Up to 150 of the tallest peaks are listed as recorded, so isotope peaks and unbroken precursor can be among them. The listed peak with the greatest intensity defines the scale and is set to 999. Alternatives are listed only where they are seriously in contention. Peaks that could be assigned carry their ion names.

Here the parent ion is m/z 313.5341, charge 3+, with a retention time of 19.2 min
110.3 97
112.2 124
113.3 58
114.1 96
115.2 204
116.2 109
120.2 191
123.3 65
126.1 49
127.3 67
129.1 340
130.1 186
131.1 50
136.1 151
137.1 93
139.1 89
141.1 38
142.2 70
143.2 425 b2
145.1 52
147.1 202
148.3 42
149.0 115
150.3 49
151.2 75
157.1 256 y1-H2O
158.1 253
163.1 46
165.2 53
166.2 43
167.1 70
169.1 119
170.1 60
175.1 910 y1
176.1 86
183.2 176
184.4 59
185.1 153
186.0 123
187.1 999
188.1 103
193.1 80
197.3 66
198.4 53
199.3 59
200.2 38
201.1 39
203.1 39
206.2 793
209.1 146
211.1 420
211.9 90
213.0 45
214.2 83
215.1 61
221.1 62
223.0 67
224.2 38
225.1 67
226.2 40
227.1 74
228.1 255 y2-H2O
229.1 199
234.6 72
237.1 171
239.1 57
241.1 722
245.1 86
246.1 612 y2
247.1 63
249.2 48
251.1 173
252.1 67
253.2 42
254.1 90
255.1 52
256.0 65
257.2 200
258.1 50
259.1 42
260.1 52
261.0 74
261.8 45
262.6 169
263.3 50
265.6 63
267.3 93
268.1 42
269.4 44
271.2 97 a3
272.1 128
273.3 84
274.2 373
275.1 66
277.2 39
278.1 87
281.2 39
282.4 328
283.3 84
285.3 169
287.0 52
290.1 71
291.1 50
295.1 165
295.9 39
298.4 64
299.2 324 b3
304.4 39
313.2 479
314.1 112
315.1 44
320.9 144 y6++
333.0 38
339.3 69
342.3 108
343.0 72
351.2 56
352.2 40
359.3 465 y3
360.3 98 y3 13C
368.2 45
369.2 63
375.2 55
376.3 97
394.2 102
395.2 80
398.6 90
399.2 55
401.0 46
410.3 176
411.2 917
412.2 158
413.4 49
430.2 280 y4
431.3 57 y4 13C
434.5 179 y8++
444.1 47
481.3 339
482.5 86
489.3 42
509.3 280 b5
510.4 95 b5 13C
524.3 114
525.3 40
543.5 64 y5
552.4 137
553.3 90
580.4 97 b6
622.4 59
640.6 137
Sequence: AARPLALAR (99%)
PTMs: none
Bonds covered: 8 of 8
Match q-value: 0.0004
Protein: 8-amino-7-oxononanoate synthase (Mext_0857, A9W106)
Position in protein: 289-297
Organism: Methylorubrum extorquens
Neutral mass: 937.580 Da
Order taken from the database: none

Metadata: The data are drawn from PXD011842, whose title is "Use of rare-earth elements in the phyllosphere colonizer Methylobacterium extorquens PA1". Derived from Methylorubrum extorquens PA1. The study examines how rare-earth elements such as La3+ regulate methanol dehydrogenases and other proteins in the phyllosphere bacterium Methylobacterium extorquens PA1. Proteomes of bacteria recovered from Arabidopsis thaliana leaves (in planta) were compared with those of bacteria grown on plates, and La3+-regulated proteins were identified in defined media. Experimental condition: strain: PA1; material: bacterial cells. The enzyme used for digestion was trypsin. Acquisition: HCD on Orbitrap Fusion. Fragment tolerance: 0.5 m/z.